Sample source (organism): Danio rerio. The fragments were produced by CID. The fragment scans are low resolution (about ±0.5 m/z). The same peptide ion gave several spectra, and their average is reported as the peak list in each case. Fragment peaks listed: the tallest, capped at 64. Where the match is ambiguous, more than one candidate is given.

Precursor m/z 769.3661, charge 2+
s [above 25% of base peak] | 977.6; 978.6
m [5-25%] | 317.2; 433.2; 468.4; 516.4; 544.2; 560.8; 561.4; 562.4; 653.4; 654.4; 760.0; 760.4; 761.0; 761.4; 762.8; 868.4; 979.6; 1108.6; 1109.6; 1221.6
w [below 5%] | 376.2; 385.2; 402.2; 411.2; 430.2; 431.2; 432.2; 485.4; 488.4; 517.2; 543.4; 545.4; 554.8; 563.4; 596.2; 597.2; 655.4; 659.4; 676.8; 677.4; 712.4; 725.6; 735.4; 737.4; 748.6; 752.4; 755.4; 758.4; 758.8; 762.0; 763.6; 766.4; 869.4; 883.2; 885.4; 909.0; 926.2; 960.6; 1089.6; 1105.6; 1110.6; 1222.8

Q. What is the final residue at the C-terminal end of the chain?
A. Arginine, written R.

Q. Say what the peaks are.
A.
mz,ion
317.2,b3
376.2,y3
402.2,a4
430.2,b4
433.2,y4
543.4,b5-18
544.2,b5-17
561.4,b5
562.4,b5 isotope
596.2,y5
653.4,y6
654.4,y6 isotope
755.4,b7-17
760.4,parent-18^2
766.4,y7
868.4,b8-17
869.4,b8-17 isotope
885.4,b8
960.6,y9-17
977.6,y9
978.6,y9 isotope
1105.6,b10
1108.6,y10
1109.6,y10 isotope

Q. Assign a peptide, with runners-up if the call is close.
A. GQMLMPNIGYGSNR (prob. 99%)